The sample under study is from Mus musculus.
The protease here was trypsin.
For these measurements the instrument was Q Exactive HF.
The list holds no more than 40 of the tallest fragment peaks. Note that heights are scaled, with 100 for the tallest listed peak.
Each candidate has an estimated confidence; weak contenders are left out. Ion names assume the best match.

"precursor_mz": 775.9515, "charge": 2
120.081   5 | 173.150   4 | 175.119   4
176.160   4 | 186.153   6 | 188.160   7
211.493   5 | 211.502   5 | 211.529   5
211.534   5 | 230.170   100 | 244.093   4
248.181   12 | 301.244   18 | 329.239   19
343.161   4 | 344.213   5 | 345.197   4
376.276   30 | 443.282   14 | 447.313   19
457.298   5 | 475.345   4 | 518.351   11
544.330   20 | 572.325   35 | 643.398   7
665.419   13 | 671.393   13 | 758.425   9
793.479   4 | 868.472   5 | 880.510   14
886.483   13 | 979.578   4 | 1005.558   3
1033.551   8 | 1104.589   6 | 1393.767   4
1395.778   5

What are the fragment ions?
376.276	y1 +K[TMT6plex]
447.313	y2 +A
518.351	y3 +A
665.419	y4 +F
793.479	y5 +Q
880.510	y6 +S
979.578	y7 +V
329.239	b1 +[TMT6plex]-V
443.282	b2 +N
572.325	b3 +E
671.393	b4 +V
758.425	b5 +S
886.483	b6 +Q
1033.551	b7 +F
1104.589	b8 +A
868.472	b6-H2O
301.244	a1
544.330	a3
643.398	a4
1005.558	a7
244.093	int. NE
343.161	int. NEV
120.081	imm F
230.170	whole tag

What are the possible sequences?
[TMT6plex]-VNEVSQFAAK[TMT6plex]
Reliability: 0.99

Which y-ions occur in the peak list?
y1, y2, y3, y4, y5, y6 and y7.